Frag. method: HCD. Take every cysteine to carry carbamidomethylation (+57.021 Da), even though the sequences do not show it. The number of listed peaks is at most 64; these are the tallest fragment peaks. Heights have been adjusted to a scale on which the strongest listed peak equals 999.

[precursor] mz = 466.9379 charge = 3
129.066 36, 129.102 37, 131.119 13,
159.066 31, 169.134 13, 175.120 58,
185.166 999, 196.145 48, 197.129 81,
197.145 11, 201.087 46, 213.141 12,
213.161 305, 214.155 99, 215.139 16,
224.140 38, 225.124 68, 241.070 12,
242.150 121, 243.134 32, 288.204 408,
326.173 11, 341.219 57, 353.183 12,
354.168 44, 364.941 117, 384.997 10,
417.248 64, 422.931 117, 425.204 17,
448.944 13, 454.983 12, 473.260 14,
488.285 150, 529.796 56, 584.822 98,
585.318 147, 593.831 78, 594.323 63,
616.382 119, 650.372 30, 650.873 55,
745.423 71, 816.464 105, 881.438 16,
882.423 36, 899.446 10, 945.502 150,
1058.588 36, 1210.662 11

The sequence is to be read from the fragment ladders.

The precursor m/z of 466.9379 at charge 3+ translates to a neutral mass of 1397.792 Da.

y series read C-terminus first; origin at water plus a proton (19.018):
y1 175.120: +156.102 = R
y2 288.204: +113.084 = L/I
y3 417.248: +129.044 = E
y4 488.285: +71.037 = A
y5 616.382: +128.097 = K
y6 745.423: +129.041 = E
y7 816.464: +71.041 = A
y8 945.502: +129.038 = E
y9 1058.588: +113.086 = L/I
Subtracting the last y ion from MH+: 340.21 = a gap of unknown composition

b series, N-terminal end first, starting from the mass of a proton (1.007):
b2 213.161: +212.154 = a gap that may be L/I + V (this step gives no order)
b3 341.219: +128.058 = Q

Result: <gap 212.154>QLEAEKAELR, incomplete where a mass is shown. Each L may be isoleucine.

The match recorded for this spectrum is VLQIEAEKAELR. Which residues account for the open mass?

- VL: calculated 212.152, observed 212.154
The whole peptide comes to 1397.788 Da, against 1397.792 measured.

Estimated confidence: secure, 99%
Identified fragments: {"a2": 185.17, "y2": 288.20, "b2": 213.16, "y8": 945.50, "y4": 488.29, "y10-NH3++": 585.32, "internal LQ": 242.15, "y5": 616.38, "y7": 816.46, "internal LQ-CO": 214.16, "y10-H2O++": 584.82, "y10++": 593.83, "y6": 745.42, "internal IE-H2O": 225.12, "y3": 417.25, "y1": 175.12, "b3": 341.22, "y9++": 529.80, "internal EA": 201.09, "y9": 1058.59, "internal IE": 243.13, "y11++": 650.37, "internal IE-CO": 215.14, "y8++": 473.26}